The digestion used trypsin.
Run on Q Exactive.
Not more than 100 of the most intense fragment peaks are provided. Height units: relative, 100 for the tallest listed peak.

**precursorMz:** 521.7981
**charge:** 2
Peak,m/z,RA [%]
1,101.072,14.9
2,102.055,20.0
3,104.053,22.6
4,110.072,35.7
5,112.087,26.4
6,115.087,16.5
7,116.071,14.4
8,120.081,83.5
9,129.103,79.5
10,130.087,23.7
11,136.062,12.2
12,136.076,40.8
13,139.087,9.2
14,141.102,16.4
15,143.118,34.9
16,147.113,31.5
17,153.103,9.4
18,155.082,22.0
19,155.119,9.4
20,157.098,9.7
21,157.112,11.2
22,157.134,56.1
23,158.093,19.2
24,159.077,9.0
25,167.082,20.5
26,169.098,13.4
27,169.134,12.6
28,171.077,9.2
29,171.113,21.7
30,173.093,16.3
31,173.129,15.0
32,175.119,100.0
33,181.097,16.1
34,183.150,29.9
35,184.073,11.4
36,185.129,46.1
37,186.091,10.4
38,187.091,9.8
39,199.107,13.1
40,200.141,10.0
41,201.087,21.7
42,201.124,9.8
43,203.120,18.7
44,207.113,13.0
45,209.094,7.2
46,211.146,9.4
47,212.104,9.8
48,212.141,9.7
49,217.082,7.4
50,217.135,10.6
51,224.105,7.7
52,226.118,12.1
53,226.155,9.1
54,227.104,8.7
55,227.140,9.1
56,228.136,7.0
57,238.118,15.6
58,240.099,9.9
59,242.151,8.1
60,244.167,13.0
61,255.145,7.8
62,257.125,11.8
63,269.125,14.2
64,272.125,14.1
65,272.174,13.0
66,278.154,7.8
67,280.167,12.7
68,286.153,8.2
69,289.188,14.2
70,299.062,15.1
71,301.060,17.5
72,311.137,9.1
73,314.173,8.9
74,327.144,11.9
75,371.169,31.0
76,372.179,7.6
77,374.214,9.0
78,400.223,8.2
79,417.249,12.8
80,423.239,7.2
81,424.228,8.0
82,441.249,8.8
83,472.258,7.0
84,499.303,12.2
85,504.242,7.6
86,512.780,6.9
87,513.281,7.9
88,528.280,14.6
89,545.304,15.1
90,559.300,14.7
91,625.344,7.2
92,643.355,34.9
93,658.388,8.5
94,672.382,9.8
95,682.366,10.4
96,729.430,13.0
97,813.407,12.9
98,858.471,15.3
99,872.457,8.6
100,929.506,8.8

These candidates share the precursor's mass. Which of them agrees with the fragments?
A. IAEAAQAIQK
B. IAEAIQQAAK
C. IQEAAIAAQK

IAEAIQQAAK, choice B. Matched ions (b and y): 7 for A, 10 for B and 4 for C.

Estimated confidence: 99%
Ion assignments:
| m/z | ion |
|---|---|
| 101.072 | Imm-Q |
| 102.055 | Imm-E |
| 129.103 | y1-H2O |
| 130.087 | y1-NH3 |
| 147.113 | y1 |
| 157.134 | a2 |
| 185.129 | b2 |
| 200.141 | y2-H2O |
| 201.124 | y2-NH3 |
| 289.188 | y3 |
| 314.173 | b3 |
| 400.223 | y4-NH3 |
| 417.249 | y4 |
| 513.281 | prec-NH3 2+ |
| 528.280 | y5-NH3 |
| 545.304 | y5 |
| 658.388 | y6 |
| 729.430 | y7 |
| 858.471 | y8 |
| 929.506 | y9 |